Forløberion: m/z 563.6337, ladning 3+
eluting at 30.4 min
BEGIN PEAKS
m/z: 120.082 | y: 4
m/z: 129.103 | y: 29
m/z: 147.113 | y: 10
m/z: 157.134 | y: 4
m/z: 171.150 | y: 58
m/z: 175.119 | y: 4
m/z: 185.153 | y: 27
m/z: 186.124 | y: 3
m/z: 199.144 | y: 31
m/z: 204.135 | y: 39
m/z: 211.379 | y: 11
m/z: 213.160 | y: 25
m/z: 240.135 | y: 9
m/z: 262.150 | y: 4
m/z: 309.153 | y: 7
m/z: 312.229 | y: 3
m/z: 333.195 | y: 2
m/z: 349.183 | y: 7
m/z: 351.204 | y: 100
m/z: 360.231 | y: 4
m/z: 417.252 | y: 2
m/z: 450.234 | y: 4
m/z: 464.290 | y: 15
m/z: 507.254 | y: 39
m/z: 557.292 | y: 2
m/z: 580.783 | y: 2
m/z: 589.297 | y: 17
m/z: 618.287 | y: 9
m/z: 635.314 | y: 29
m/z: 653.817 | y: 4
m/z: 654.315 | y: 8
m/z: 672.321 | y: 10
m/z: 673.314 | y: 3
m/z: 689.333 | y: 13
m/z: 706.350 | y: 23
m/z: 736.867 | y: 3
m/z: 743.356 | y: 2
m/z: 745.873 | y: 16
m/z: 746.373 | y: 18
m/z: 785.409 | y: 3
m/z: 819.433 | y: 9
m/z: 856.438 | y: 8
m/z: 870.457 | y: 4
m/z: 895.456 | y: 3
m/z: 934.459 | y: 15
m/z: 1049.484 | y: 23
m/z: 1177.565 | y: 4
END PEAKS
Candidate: VVLAEKDDLAQGTSSR, 99%
Modified residues: none | Molecular formula: C70H121N21O27 | Explained intensity: 55% | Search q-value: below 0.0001 | Source protein: D-erythritol 1-phosphate dehydrogenase (eryB, Q2YIQ2) | Organism: Brucella abortus
Fragment ions:
171.150,a2
175.119,y1
199.144,b2
213.160,internal-VL
262.150,y2
309.153,y6-H2O^2+
312.229,b3
349.183,y3
450.234,y4
507.254,y5
580.783,y11-NH3^2+
589.297,y11^2+
618.287,y6-NH3
635.314,y6
653.817,y12^2+
689.333,y13^2+
706.350,y7
736.867,y14-H2O^2+
745.873,y14^2+
746.373,y14^2+ iso1
819.433,y8
870.457,b8
934.459,y9
1049.484,y10
1177.565,y11

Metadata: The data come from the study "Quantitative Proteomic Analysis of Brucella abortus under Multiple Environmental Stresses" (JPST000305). Taxonomy: Brucella abortus. The sample: strain: 104-M; material: cells. Digestion: trypsin. The instrument was Q Exactive.